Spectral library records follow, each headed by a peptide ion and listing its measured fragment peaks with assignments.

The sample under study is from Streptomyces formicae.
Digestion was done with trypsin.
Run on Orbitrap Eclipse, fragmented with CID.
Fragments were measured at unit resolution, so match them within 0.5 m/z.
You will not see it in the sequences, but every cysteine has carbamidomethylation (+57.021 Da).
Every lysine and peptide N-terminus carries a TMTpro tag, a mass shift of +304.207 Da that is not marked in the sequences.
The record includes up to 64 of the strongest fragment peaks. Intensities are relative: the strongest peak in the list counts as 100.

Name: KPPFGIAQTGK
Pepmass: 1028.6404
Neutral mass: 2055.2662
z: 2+
ProductMz|Abund|assignment
388.28|2|
451.32|1|y1
508.32|2|y2
609.35|3|y3
660.52|7|
693.45|1|
709.46|6|a1
720.36|1|
736.45|4|
737.09|3|
737.54|65|b1 or y4
738.45|3|
773.27|2|
806.44|4|a2
808.43|4|y5
876.49|2|
901.49|1|
907.43|1|
913.28|1|
919.54|5|
921.55|1|
976.53|1|
978.54|4|y7
984.51|1|
984.97|1|
1000.50|1|
1010.55|10|
1011.47|1|
1078.73|2|b4
1162.56|1|
1222.80|2|
1248.83|4|b6
1301.73|4|
1302.72|2|
1319.76|100|y10
1320.77|20|y10 isotope
1321.81|1|
1447.90|5|b8
1504.82|1|
1548.89|3|b9
1605.93|1|b10
1752.03|1|
1827.16|3|
1895.02|2|
1896.10|7|
1897.09|3|
1898.14|4|
1899.12|7|
1899.49|1|
1900.08|7|
1901.15|10|
1902.12|5|
$$$$
Assignment confidence: secure, 99%

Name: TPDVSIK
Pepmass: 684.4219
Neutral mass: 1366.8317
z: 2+
ProductMz|Abund|assignment
305.12|2|
362.18|11|
378.19|5|a1
388.25|3|
405.29|3|
406.23|52|b1
406.65|2|
407.37|3|
429.11|5|
451.31|31|y1
481.42|2|
564.36|9|y2
607.24|8|
611.23|4|
618.29|39|b3
631.95|3|
642.60|7|
649.51|31|
651.49|18|y3
652.37|8|y3 isotope
654.43|4|
658.02|4|
658.47|6|
660.12|4|
662.42|14|
663.26|4|
663.78|4|
666.41|7|
667.30|8|
669.71|4|
675.37|30|precursor-H2O^2
675.92|4|
710.65|2|
717.40|12|b4
750.50|34|y4
751.43|4|y4 isotope
804.48|7|b5
805.38|3|b5 isotope
814.19|3|
824.86|3|
899.53|6|b6-H2O
917.55|14|b6
947.94|4|
948.43|4|
948.96|4|
961.57|3|
962.15|2|
962.57|100|y6
963.06|5|
963.54|19|
1063.54|3|
1135.66|3|
1136.68|2|
1138.65|11|
1206.75|10|
1207.36|2|
1207.70|28|
1208.66|13|
1209.75|11|
1210.70|30|
1211.70|22|
1212.70|29|
1213.69|30|
1214.77|4|
$$$$
Assignment confidence: secure, 98%

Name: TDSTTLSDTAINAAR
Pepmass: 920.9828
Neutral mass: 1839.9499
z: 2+
ProductMz|Abund|assignment
521.28|26|b2
608.30|4|b3
615.32|3|y6
709.38|6|b4
716.44|50|y7
717.39|5|y7 isotope
792.34|4|b5-H2O
798.33|7|
810.52|8|b5
831.39|7|y8
868.08|6|
868.50|100|
873.21|5|
880.09|5|
880.78|5|
882.25|5|
884.84|5|
885.68|6|
886.04|5|
886.39|10|
889.02|11|
889.69|5|
890.02|7|
893.38|6|
894.11|6|
897.07|5|
899.03|27|
899.82|7|
900.47|8|y9-H2O
901.68|4|
902.11|8|
903.02|52|
903.79|4|
904.27|4|
905.45|5|b6-H2O
906.00|5|
908.72|4|
911.97|20|precursor-H2O^2
912.50|5|
1031.51|8|y10
1107.54|4|b8-H2O
1125.52|35|b8
1126.55|3|b8 isotope
1132.56|9|y11
1226.56|4|b9
1233.68|8|y12
1279.54|3|b10-H2O
1297.60|7|b10
1320.67|52|y13
1321.67|10|y13 isotope
1410.72|9|b11
1435.68|12|y14
1611.76|7|
1666.80|6|b14
1667.81|3|b14 isotope
1679.74|7|
1680.79|27|
1681.75|11|
1682.82|12|
1683.79|27|
1684.79|19|
1685.81|19|
1686.81|19|
1687.70|4|
$$$$
Assignment confidence: secure, 99%

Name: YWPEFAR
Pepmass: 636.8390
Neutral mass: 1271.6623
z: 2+
ProductMz|Abund|assignment
230.13|2|
305.10|2|
376.21|3|y3-NH3
393.26|20|y3
394.18|2|y3 isotope
440.29|3|a1
451.31|5|
467.25|2|
468.31|14|b1
514.23|2|
522.38|2|
563.33|10|
563.71|1|
576.41|18|
579.21|2|
579.71|3|
580.33|3|
583.77|2|
584.33|11|
587.35|2|
596.55|2|
598.33|2|
599.42|2|
601.53|2|
602.31|3|y5-NH3
609.74|5|
610.45|100|
611.41|3|
613.84|2|
614.79|3|
615.26|2|
615.89|11|
619.30|13|y5
620.27|1|y5 isotope
625.53|2|
626.35|2|a2
627.94|11|precursor-H2O^2
654.36|16|b2
671.34|1|
729.31|2|
805.40|15|y6
806.42|1|y6 isotope
839.40|2|
878.79|1|
880.49|29|b4
881.44|2|b4 isotope
968.47|4|
1027.60|6|b5
1041.58|2|
1043.53|10|
1098.56|11|b6
1099.49|3|b6 isotope
1111.56|6|
1112.56|24|
1113.51|8|
1114.57|10|
1115.60|20|
1116.55|29|
1117.52|42|
1118.49|23|
1119.60|1|
1143.52|2|
1144.55|2|
1145.51|3|
$$$$
Assignment confidence: secure, 99%

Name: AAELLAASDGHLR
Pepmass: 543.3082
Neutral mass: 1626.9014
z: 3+
ProductMz|Abund|assignment
288.12|7|y2
338.19|5|
342.62|6|y6^2
345.20|19|
378.17|16|y7^2
378.73|6|
401.71|69|b5^2
402.22|15|
413.78|32|y8^2
425.24|5|y3
434.72|4|
437.28|55|b6^2
437.79|14|
451.29|7|
470.22|16|y9^2
470.73|6|
472.92|16|b7^2
482.23|16|y4
482.70|4|
490.71|5|
491.22|4|
508.06|8|
513.24|12|
513.64|6|
515.29|7|
516.75|10|b8^2
517.21|5|
521.38|6|
522.67|12|
525.24|16|
526.19|9|
526.82|6|y10^2
527.27|5|
531.27|9|
531.80|4|
534.32|32|
536.60|6|
537.28|13|precursor-H2O^3
576.32|31|b3
597.33|20|y5
598.18|5|y5 isotope
656.74|4|
670.79|10|b11^2
671.39|11|
684.33|55|y6
685.30|11|y6 isotope
689.41|100|b4
690.45|18|b4 isotope
727.35|13|b12^2
727.90|5|
736.38|4|
737.23|6|
755.37|59|y7
756.34|17|y7 isotope
802.51|23|b5
803.53|6|b5 isotope
808.40|5|y8-H2O
814.51|4|
826.36|44|y8
827.39|12|y8 isotope
873.42|10|b6
928.42|6|
929.57|5|
939.46|5|y9
$$$$
Assignment confidence: secure, 99%